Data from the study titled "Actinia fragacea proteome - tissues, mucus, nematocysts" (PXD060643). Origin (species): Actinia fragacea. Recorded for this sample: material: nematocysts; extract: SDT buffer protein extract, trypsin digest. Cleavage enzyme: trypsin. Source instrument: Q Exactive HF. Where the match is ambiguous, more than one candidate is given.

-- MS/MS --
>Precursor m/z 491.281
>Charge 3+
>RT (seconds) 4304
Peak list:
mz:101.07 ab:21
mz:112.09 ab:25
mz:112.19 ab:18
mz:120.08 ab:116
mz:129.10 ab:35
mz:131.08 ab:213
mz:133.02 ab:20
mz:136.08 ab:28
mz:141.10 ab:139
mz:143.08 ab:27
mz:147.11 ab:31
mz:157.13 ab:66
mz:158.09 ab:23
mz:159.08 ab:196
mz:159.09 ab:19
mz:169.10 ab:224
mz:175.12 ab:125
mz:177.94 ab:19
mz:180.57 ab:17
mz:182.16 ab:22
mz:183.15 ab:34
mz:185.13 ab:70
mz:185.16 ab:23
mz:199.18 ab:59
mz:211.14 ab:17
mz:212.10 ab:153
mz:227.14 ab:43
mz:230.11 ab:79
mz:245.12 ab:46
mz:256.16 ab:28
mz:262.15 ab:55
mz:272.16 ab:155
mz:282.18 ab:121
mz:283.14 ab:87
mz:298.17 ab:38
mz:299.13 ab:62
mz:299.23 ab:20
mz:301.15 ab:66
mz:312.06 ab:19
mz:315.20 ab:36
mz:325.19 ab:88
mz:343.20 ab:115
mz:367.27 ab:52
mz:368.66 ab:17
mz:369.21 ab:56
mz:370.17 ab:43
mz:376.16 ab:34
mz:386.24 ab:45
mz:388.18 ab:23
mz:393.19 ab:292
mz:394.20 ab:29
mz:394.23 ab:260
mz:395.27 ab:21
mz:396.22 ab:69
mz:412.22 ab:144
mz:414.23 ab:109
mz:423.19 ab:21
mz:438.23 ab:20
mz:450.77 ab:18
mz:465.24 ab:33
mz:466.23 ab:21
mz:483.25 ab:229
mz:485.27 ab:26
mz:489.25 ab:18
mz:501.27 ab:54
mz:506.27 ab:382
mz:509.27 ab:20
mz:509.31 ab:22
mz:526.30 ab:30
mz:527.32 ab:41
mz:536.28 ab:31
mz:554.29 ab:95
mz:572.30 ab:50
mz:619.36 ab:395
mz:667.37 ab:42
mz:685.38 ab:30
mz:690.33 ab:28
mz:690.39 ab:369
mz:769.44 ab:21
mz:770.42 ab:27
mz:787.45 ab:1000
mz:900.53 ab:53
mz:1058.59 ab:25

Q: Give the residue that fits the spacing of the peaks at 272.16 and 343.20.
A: The two peaks differ by 71.04; this matches alanine (A), residue mass 71.04.

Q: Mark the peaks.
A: 175.12: y_1, 262.15: y_2, 393.19: y_3, 506.27: y_4, 619.36: y_5, 690.39: y_6, 787.45: y_7, 394.23: y_7^2, 900.53: y_8, 450.77: y_8^2, 1058.59: y_10, 159.08: b_2, 272.16: b_3, 343.20: b_4, 414.23: b_5, 501.27: b_6, 572.30: b_7, 685.38: b_8, 158.09: y_1-NH3, 245.12: y_2-NH3, 376.16: y_3-NH3, 489.25: y_4-NH3, 769.44: y_7-H2O, 770.42: y_7-NH3, 325.19: b_4-H2O, 396.22: b_5-H2O, 483.25: b_6-H2O, 554.29: b_7-H2O, 667.37: b_8-H2O, 131.08: a_2, 315.20: a_4, 386.24: a_5, 141.10: int. PA-CO, 143.08: int. AA, 157.13: int. AL-CO, 169.10: int. PA, 183.15: int. LP-CO, 185.13: int. AL, 211.14: int. LP, 212.10: int. AAS-H2O, 230.11: int. AAS, 256.16: int. ALA, 282.18: int. ALP, 301.15: int. AASA, 369.21: int. SALP, 395.27: int. LPAL, 112.09: imm(R-NH3)

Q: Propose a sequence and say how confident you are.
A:
1) SALAASALPALIMSR 99%

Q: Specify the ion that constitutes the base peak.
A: m/z 787.45 is assigned as y_7, that is, the last 7 residues (PALIMSR), charge 1+.

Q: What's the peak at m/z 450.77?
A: m/z 450.77 corresponds to y_8^2, i.e. the last 8 residues (LPALIMSR), charge 2+.

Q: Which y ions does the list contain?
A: y1, y2, y3, y4, y5, y6, y7, y8 and y10.

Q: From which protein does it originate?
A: 60S ribosomal protein L4-like (LOC116300912, A0A6P8IGA8, Actinia tenebrosa), residues 124 to 138.